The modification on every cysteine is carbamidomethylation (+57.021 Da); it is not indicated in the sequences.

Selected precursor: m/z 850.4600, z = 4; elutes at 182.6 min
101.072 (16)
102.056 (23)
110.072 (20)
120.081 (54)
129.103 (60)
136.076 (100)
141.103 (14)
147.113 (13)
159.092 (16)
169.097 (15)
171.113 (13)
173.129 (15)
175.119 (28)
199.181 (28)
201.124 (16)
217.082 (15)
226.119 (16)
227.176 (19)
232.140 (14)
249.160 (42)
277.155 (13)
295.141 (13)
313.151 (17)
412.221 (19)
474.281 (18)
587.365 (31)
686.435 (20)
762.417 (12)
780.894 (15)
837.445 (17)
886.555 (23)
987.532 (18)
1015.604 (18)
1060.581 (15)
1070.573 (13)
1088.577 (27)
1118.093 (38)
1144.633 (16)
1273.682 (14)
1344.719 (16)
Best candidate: IYSLREPQTPTNVIILSEAEEESLVLNKGR
Confidence in the match: almost certain, 99%
PTMs: none; Calculated monoisotopic mass: 3397.8093 Da; Error: +0.5 ppm; Explained intensity: 73%; Bonds covered: 16 of 29; Source protein: Nuclear pore complex protein Nup88 (NUP88, Q99567); Location: 199-228; Residues the ladder does not order: I1-Y2, S3-E6, P7-Q8, P10-I15, S17-E18, S23-L24, N27-K28
Labelled peaks:
101.072 (16) [imm. Q]
102.056 (23) [imm. E]
110.072 (20) [unknown]
120.081 (54) [unknown]
129.103 (60) [unknown]
136.076 (100) [imm. Y]
141.103 (14) [unknown]
147.113 (13) [unknown]
159.092 (16) [unknown]
169.097 (15) [unknown]
171.113 (13) [unknown]
173.129 (15) [internal SL-CO]
175.119 (28) [y1]
199.181 (28) [internal II-CO]
201.124 (16) [internal SL]
217.082 (15) [internal SE]
226.119 (16) [internal PQ]
227.176 (19) [internal II]
232.140 (14) [y2]
249.160 (42) [a2]
277.155 (13) [b2]
295.141 (13) [internal PTN-H2O]
313.151 (17) [internal PTN]
412.221 (19) [internal PTNV]
474.281 (18) [y4]
587.365 (31) [y5]
686.435 (20) [y6]
762.417 (12) [b6]
780.894 (15) [y14++]
837.445 (17) [y15++]
886.555 (23) [y8]
987.532 (18) [b8]
1015.604 (18) [y9]
1060.581 (15) [a9]
1070.573 (13) [b9-H2O]
1088.577 (27) [b9]
1118.093 (38) [unknown]
1144.633 (16) [y10]
1273.682 (14) [y11]
1344.719 (16) [y12]

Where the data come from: The sample was obtained from Homo sapiens. Experimental condition: material: peripheral blood mononuclear cells; treatment: inflammatory stimulation plus dexamethasone; extract: nuclear proteins; method: Q Exactive LC-MS/MS. Cleaved with trypsin. The data were collected using HCD fragmentation.